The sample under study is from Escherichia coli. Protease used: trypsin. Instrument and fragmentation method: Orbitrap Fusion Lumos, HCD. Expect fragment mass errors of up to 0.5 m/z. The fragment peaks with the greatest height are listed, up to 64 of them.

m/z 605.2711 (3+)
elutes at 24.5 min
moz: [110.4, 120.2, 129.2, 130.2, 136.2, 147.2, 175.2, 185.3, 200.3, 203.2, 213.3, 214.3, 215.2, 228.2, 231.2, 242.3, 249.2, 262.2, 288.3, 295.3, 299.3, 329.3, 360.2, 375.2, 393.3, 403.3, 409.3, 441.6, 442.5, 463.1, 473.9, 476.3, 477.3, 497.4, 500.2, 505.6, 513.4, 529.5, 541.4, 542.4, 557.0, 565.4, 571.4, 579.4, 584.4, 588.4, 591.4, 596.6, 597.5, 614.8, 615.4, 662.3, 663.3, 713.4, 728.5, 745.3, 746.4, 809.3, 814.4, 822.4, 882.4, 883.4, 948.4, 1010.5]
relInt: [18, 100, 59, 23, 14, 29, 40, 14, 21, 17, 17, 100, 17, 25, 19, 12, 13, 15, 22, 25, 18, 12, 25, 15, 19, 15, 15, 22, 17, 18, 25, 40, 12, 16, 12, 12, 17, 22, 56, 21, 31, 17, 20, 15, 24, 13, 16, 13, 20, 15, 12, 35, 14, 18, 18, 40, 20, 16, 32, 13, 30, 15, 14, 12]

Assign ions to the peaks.
imm(F) = 120.2; y1 = 175.2; b2 = 295.3; y3 = 375.2; b3 = 409.3; y8++ = 473.9; y4 = 476.3; y4 13C = 477.3; y5 = 591.4; y6 = 662.3; y6 13C = 663.3; y7 = 809.3

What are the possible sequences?
FM[Oxidation]NLAFQHM[Oxidation]ADTAER
P(correct): 99%

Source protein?
Uncharacterized protein YecA (yecA, P0AD05), residues 75 to 89.

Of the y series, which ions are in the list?
y1, y3, y4, y5, y6, y7 and y8.